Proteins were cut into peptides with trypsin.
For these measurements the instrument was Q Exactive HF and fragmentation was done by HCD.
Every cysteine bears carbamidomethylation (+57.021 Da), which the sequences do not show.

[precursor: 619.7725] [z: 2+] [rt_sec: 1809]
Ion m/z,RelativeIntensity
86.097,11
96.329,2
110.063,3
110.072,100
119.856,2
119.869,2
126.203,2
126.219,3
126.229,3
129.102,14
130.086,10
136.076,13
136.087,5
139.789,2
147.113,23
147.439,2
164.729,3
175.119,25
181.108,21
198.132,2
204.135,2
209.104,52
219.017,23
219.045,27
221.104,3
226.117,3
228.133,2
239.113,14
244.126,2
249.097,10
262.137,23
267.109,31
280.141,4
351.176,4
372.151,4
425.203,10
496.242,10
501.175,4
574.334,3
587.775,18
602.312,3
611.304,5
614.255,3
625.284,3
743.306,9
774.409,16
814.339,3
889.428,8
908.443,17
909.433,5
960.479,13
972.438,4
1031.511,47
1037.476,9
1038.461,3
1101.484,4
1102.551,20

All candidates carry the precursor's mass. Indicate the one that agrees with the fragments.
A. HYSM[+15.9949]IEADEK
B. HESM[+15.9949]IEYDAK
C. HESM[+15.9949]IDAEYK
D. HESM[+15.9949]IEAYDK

D, namely HESM[+15.9949]IEAYDK. Counting the matched b and y ions gives 2 for A, 10 for B, 7 for C and 13 for D.

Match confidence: very strong
Marked peaks: immonium L/I = 86.097; immonium H = 110.072; y1-18 = 129.102; y1-17 = 130.086; immonium Y = 136.076; y1 = 147.113; a2 = 239.113; y2-18 = 244.126; b2-18 = 249.097; y2 = 262.137; b2 = 267.109; b6^2 = 372.151; y3 = 425.203; y4 = 496.242; b4 = 501.175; parent-64^2 = 587.775; b5 = 614.255; y5 = 625.284; b6 = 743.306; b7 = 814.339; y8 = 972.438; y9-64 = 1037.476; y9 = 1101.484
Another precursor seems to contribute: HAAADAEAQSLR, charge 2, m/z 620.31; its peaks: y1 = 175.119; b2 = 209.104; b3 = 280.141; b4 = 351.176; y5 = 574.334; y7 = 774.409; y9 = 960.479; y10 = 1031.511; y11 = 1102.551